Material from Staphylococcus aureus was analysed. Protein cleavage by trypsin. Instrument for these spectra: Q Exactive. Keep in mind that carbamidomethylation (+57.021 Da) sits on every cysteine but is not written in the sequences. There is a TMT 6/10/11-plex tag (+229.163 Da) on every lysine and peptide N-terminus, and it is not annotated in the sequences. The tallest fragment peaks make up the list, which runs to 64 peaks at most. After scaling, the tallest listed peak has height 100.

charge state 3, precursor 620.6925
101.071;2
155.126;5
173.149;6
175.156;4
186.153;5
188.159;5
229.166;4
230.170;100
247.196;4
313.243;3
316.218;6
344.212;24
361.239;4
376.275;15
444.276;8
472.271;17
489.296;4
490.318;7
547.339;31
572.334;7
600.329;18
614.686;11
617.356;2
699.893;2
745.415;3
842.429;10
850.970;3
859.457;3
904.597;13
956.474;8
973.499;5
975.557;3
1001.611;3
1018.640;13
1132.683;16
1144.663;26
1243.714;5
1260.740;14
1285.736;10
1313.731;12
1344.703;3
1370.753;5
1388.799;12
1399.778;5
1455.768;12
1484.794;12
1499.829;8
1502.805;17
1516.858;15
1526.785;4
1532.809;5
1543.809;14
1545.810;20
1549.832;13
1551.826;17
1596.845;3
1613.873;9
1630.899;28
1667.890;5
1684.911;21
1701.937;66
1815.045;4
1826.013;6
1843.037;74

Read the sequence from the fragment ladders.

The precursor, m/z 620.6925 with charge state 3+, has neutral mass 1859.056 Da.

The y-ion series, read from the C-terminus, with a start of 19.018 (water plus a proton):
y1 376.275: +357.257 = K(+229.16)
y2 490.318: +114.043 = N
y3 547.339: +57.021 = G
y4 904.597: +357.258 = K(+229.16)
y5 1018.640: +114.043 = N
y6 1132.683: +114.043 = N
y7 1260.740: +128.057 = Q
y8 1388.799: +128.059 = Q
y9 1516.858: +128.059 = Q
Subtract the last y ion from the whole peptide (MH+): 343.20 = N with the terminal +229.16

b series, reading in from the N-terminus, initial value a proton (1.007):
b1 344.212: +343.205 = N with the terminal +229.16
b2 472.271: +128.059 = Q
b3 600.329: +128.058 = Q
b5 842.429: +242.100 = maybe N + Q; order not shown
b6 956.474: +114.045 = N
b7 1313.731: +357.257 = K(+229.16)
b8 1370.753: +57.022 = G
b9 1484.794: +114.041 = N
Last b ion to MH+ minus water: 357.26 = K(+229.16)

We match the spectrum to NQQQNNKGNK, calculated mass 1859.058 Da.

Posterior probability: 99%
Labelled peaks: imm. Q at 101.071 | tag ion at 230.170 | a1+ at 316.218 | b1+ at 344.212 | y1+ at 376.275 | a2+ at 444.276 | b2+ at 472.271 | y2+ at 490.318 | y3+ at 547.339 | a3+ at 572.334 | b3+ at 600.329 | precursor-H2O+++ at 614.686 | b5+ at 842.429 | y4+ at 904.597 | b6+ at 956.474 | y5-NH3+ at 1001.611 | y5+ at 1018.640 | y6+ at 1132.683 | y7-NH3+ at 1243.714 | y7+ at 1260.740 | a7+ at 1285.736 | b7+ at 1313.731 | b8+ at 1370.753 | y8+ at 1388.799 | b9+ at 1484.794 | y9-NH3+ at 1499.829 | y9+ at 1516.858